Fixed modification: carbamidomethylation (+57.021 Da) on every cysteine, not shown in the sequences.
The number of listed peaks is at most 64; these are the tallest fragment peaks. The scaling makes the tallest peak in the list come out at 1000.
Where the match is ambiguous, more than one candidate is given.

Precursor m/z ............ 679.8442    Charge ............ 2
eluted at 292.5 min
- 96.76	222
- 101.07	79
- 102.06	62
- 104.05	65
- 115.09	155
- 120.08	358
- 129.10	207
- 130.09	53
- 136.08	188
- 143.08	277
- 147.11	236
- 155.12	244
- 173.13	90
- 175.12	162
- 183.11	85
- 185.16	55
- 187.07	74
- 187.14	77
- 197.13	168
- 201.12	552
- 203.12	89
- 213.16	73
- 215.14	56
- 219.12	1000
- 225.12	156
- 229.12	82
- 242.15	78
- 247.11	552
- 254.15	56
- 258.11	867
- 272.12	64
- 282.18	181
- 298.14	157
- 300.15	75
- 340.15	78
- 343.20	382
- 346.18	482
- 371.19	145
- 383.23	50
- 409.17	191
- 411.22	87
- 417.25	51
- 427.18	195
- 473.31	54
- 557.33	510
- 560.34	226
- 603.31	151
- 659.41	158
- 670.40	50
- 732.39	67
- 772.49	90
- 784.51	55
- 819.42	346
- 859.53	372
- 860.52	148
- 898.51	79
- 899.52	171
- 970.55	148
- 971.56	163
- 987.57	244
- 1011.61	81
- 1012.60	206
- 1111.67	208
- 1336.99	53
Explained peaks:
* 101.07 = immonium Q
* 102.06 = immonium E
* 175.12 = y1
* 197.13 = a2
* 225.12 = b2
* 340.15 = b3
* 409.17 = b4-18
* 417.25 = y3
* 427.18 = b4
* 732.39 = y6
* 819.42 = y7
Suggested sequence: [Gln->pyro-Glu]-QIDSISSLDEIR 90%
Mods: cyclisation to pyroglutamate on the N-terminus
Molecular formula: C57H95N15O23
Monoisotopic mass: 1357.6725 Da
Precursor mass error: +1.0 ppm
Share of listed intensity explained: 13%
Backbone bonds with an ion: 7 of 11
Apparently also in the isolation window: AADIQSLVSNLVK/2 at m/z 679.39, with b2 143.08, y1 147.11, b3 258.11, b4 371.19, y4 473.31, y5 560.34, y6 659.41, y7 772.49, y8 859.53

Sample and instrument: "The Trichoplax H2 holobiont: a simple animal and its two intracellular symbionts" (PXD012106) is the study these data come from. Source species: Trichoplax sp. H2. Conditions of this sample: material: whole animals. Protein cleavage by trypsin. Which instrument and fragmentation? Q Exactive and HCD.